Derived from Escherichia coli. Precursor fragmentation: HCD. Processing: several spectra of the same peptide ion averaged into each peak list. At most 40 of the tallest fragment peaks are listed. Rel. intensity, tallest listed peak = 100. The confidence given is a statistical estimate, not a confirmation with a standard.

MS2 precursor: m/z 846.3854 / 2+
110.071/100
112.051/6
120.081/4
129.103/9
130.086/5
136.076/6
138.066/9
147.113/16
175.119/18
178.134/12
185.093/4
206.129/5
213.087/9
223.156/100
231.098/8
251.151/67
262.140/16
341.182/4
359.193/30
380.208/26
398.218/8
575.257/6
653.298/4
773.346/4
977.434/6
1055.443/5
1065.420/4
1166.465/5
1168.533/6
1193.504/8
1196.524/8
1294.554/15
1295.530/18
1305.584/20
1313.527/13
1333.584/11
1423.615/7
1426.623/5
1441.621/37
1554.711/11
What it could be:
- HLFTSESVSEGHPDK + a sodium ion in place of a proton (+21.982 Da) (site open) - 99%
Protein: S-adenosylmethionine synthase (metK, P0A817)
Position in protein: 4-18
Matched peaks: y1 147.11, y2 262.14, y3 359.19, y9 977.43, y11 1193.50, y12 1294.55, y13 1441.62, y14 1554.71, b2 251.15, b3 398.22, b11 1196.52, b12 1333.58, y1-H2O 129.10, y1-NH3 130.09, y3-H2O 341.18, y13-H2O 1423.62, b3-H2O 380.21, a2 223.16, a11 1168.53, a12 1305.58, internal PD-CO 185.09, internal PD 213.09, immonium H 110.07, immonium F 120.08